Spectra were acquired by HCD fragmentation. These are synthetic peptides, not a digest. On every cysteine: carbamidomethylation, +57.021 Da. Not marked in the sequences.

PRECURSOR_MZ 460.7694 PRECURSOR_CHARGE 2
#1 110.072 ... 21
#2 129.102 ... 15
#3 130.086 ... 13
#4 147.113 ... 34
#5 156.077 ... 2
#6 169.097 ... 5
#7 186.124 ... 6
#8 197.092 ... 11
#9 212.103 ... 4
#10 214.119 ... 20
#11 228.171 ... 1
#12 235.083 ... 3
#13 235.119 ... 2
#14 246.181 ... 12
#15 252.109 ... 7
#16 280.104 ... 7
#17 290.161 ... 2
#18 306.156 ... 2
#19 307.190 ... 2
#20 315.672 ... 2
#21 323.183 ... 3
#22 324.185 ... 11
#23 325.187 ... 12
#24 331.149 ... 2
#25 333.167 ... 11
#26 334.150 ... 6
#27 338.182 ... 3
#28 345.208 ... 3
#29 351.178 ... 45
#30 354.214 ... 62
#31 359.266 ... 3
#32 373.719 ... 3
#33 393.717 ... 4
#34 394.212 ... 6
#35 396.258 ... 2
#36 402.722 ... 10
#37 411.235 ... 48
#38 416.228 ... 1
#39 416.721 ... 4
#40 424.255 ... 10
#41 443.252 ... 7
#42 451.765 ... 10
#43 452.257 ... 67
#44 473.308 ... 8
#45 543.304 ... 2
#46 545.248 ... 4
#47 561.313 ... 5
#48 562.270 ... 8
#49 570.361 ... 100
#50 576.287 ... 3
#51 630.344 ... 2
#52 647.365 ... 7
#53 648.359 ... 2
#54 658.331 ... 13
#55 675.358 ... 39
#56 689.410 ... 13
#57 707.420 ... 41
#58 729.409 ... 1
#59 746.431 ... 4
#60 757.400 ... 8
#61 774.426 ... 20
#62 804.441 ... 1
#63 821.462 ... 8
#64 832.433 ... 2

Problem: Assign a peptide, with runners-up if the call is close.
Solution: {"VNHPNIVK": "almost certain"}

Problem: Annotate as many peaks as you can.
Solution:
H immonium 110.072
y1-H2O 129.102
y1-NH3 130.086
y1 147.113
a2 186.124
b2-NH3 197.092
internal PN 212.103
b2 214.119
y2-H2O 228.171
internal HP 235.119
y2 246.181
internal NH 252.109
a3 323.183
internal PNI 325.187
b3-H2O 333.167
b3-NH3 334.150
b6(2+) 338.182
b3 351.178
y6(2+) 354.214
y3 359.266
y7-NH3(2+) 402.722
y7(2+) 411.235
internal PNIV 424.255
prec-H2O(2+) 451.765
prec-NH3(2+) 452.257
y4 473.308
b5-NH3 545.248
b5 562.270
y5 570.361
a6 647.365
b6-NH3 658.331
b6 675.358
y6 707.420
a7 746.431
b7-NH3 757.400
b7 774.426
y7-NH3 804.441
y7 821.462